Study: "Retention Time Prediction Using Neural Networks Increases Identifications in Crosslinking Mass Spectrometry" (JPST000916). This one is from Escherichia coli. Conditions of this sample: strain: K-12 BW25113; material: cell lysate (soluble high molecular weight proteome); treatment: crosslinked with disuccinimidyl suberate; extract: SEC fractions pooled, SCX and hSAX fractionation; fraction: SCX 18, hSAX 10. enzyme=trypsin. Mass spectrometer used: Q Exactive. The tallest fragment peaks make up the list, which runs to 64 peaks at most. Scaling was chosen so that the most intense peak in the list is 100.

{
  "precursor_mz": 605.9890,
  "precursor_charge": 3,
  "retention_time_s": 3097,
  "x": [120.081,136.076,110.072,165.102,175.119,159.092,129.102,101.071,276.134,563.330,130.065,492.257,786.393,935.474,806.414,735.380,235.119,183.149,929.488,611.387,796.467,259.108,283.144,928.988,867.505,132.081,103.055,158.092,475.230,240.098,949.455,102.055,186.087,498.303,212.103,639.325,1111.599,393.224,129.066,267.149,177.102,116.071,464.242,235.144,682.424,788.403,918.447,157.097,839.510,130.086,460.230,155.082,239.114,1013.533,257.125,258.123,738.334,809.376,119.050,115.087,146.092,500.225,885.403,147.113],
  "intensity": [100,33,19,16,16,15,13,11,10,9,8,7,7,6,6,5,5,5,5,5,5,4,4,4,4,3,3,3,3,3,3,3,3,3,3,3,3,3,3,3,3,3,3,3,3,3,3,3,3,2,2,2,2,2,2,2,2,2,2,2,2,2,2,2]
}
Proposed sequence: REVIIANAYFFPGYR (prob. 99%)
Chemical formula: C87H126N22O21
Share of listed intensity explained: 49%
Backbone bonds with an ion: 9 of 14
Source protein: Cardiolipin synthase B (clsB, P0AA85)
Protein's organism: Escherichia coli
Neutral mass: 1814.945 Da
Stretches of unproven order: R1-I4, P12-Y14
Ions assigned:
120.081 imm F
136.076 imm Y
175.119 y(1)
492.257 y(4)
786.393 y(6)
611.387 b(5)
796.467 b(7)
867.505 b(8)
158.092 y(1)-NH3
475.230 y(7)^2
949.455 y(7)
102.055 imm E
186.087 int AN
498.303 b(4)
639.325 y(5)
682.424 b(6)
839.510 a(8)
155.082 int PG
1013.533 b(9)-NH3
257.125 int ANA